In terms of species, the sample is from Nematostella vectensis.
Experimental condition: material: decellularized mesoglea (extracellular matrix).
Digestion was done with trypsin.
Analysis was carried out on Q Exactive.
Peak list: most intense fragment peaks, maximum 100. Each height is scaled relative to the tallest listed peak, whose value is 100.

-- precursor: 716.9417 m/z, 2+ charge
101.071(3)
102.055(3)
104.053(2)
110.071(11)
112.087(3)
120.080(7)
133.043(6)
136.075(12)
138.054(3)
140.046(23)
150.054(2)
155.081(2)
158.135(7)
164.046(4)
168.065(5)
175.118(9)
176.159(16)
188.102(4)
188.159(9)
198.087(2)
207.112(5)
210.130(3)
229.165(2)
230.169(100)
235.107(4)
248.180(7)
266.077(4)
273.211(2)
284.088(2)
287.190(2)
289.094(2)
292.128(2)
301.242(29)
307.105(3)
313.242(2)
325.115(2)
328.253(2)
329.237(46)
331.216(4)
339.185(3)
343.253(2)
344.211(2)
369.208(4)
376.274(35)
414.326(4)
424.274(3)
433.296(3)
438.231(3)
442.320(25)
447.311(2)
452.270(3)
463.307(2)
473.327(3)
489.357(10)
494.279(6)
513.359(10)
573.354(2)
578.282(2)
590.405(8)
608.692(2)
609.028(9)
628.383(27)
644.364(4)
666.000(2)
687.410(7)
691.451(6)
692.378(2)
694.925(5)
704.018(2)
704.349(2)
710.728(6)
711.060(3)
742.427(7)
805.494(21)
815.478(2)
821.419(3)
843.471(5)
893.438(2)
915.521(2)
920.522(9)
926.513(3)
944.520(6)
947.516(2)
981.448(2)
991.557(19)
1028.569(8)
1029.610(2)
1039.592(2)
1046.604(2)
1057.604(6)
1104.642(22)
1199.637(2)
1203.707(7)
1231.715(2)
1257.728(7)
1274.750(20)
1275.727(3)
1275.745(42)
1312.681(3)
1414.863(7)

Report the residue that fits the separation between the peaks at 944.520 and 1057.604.
The difference is 113.084, which corresponds to leucine or isoleucine (L/I), residue mass 113.084.

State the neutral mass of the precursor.
1431.869 Da = 2 × (m/z − 1.00728).

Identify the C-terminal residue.
K = lysine.

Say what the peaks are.
tag ion at 230.169, a(1)+ at 301.242, b(1)+ at 329.237, y(1)+ at 376.274, a(2)+ at 414.326, b(2)+ at 442.320, y(2)+ at 489.357, b(3)+ at 513.359, y(3)+ at 590.405, b(4)+ at 628.383, y(4)+ at 691.451, b(5)+ at 742.427, y(5)+ at 805.494, a(6)+ at 815.478, b(6)+ at 843.471, y(6)+ at 920.522, b(7)-H2O+ at 926.513, b(7)+ at 944.520, y(7)+ at 991.557, a(8)+ at 1029.610, b(8)-H2O+ at 1039.592, b(8)+ at 1057.604, y(8)+ at 1104.642

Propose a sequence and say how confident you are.
[+229.1629]-VIADNTTLK[+229.1629] (confident)

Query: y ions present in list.
y1, y2, y3, y4, y5, y6, y7 and y8.

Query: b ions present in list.
b1, b2, b3, b4, b5, b6, b7 and b8.

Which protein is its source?
Tropomodulin (NEMVEDRAFT_v1g102755, A7S397), residues 271 to 279.